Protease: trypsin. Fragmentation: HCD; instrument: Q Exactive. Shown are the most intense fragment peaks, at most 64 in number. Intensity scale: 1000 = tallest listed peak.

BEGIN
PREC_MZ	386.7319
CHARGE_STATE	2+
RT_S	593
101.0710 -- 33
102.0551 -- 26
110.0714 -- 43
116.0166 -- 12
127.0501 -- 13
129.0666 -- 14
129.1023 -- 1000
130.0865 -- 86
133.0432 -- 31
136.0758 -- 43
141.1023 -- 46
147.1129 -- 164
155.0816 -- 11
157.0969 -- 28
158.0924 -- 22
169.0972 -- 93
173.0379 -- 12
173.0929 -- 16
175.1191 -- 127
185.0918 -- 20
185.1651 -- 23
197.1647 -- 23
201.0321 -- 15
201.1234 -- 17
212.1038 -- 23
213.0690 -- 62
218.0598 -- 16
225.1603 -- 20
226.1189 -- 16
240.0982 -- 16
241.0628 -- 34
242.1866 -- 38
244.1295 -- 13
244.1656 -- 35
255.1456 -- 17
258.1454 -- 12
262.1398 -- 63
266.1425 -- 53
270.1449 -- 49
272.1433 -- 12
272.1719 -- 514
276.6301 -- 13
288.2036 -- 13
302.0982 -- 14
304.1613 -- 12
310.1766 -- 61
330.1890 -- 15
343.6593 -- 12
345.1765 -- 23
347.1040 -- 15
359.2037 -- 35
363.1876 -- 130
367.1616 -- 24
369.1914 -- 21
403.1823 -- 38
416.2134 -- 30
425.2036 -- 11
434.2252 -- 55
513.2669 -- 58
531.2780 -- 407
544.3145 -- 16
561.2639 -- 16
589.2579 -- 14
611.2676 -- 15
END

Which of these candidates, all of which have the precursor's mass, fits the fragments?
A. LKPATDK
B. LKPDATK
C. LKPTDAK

Answer: A

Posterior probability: 99%
Ion assignments:
- y1-H2O, 129.1023
- y1-NH3, 130.0865
- y1, 147.1129
- b2-NH3, 225.1603
- b2, 242.1866
- y2-H2O, 244.1295
- y2, 262.1398
- y5^2+, 266.1425
- internal-PAT, 270.1449
- y6^2+, 330.1890
- y3-H2O, 345.1765
- y3, 363.1876
- y4-H2O, 416.2134
- y4, 434.2252
- y5-H2O, 513.2669
- y5, 531.2780